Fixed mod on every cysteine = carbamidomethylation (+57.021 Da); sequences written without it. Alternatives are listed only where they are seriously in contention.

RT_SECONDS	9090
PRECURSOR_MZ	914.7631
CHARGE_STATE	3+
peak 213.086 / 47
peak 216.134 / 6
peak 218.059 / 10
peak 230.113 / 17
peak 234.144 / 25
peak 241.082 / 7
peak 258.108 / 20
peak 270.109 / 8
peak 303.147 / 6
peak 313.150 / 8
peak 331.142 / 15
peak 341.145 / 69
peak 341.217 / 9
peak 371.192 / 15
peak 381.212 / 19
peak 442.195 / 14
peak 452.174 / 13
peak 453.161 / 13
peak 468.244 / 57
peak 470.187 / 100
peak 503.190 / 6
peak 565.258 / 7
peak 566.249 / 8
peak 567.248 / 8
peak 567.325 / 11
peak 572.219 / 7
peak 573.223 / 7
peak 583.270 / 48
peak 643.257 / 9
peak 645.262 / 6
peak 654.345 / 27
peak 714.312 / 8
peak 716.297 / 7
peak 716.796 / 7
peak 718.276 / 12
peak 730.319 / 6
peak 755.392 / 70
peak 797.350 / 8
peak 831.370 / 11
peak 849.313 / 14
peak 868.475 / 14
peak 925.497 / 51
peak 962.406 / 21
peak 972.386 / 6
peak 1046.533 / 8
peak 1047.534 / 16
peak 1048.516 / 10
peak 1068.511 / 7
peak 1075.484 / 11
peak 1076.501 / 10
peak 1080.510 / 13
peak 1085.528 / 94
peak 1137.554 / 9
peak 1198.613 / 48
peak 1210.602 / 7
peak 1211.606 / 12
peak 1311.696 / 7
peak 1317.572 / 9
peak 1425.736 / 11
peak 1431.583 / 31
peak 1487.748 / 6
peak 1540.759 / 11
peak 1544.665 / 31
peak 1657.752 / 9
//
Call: (+26)-ADQELMTYSHDNIICGITSVSFSK - 80%
Measured neutral mass: 2741.267 Da
Peaks accounted for:
* 213.086 = b2
* 216.134 = y2-H2O
* 218.059 = internal CG
* 230.113 = internal QE-CO
* 234.144 = y2
* 258.108 = internal QE
* 313.150 = a3
* 331.142 = internal ICG
* 341.145 = b3
* 341.217 = internal NII
* 371.192 = internal QEL
* 381.212 = y3
* 442.195 = a4
* 452.174 = b4-H2O
* 453.161 = b4-NH3
* 468.244 = y4
* 470.187 = b4
* 503.190 = internal YSHD
* 565.258 = b5-H2O
* 566.249 = b5-NH3
* 583.270 = b5
* 654.345 = y6
* 714.312 = b6
* 716.297 = b12^2
* 716.796 = b12^2 13C
* 755.392 = y7
* 797.350 = b7-H2O
* 868.475 = y8
* 925.497 = y9
* 1068.511 = y10-NH3
* 1080.510 = y19^2
* 1085.528 = y10
* 1198.613 = y11
* 1311.696 = y12
* 1425.736 = y13
* 1431.583 = b12
* 1540.759 = y14
* 1544.665 = b13
* 1657.752 = b14

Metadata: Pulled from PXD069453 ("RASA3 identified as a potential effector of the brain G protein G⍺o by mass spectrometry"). The sample originates from Mus musculus. Conditions of this sample: material: whole brain lysate immunoprecipitate; treatment: anti-Gαo IP, GDP; dose: 100 µM nucleotide; extract: gel plug in-gel tryptic digest. Proteolytic enzyme: trypsin. Measurements were performed with Q Exactive Plus as the instrument.